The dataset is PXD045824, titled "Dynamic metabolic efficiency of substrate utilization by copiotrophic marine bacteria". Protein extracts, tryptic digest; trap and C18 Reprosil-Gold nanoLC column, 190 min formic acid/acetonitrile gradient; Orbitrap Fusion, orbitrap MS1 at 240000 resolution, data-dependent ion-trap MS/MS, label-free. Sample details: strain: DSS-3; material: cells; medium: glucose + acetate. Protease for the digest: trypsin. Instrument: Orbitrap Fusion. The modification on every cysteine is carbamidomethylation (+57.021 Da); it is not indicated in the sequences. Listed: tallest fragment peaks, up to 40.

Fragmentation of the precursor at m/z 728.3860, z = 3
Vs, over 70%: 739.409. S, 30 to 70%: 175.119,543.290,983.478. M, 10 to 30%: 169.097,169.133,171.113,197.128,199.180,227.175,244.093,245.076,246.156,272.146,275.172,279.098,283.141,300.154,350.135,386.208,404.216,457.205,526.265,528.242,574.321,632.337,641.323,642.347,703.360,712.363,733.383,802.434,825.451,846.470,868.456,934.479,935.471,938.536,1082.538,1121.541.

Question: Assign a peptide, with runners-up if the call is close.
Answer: {"AAAGGEAIALLYVDEPVPAEAR": "99%"}

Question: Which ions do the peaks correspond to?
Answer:
ion	m/z
y7	739.409
y5	543.290
y9	983.478
y1	175.119
internal-LL	227.175
y8	868.456
internal-PV-CO	169.133
b10	825.451
y2	246.156
internal-PV	197.128
b9	712.363
internal-LL-CO	199.180
internal-PA	169.097
y10	1082.538
y5^2	272.146
internal-DE	245.076
b8	641.323
y6	642.347
y5-NH3	526.265
internal-GGE	244.093
b11	938.536
b6	457.205
b7	528.242

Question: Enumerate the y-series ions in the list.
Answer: y1, y2, y5, y6, y7, y8, y9 and y10.

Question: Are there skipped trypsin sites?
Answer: None.

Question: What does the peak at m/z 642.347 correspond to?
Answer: What appears at m/z 642.347 is y6, namely the last 6 residues (VPAEAR), charge 1+.

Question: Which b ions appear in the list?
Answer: b6, b7, b8, b9, b10 and b11.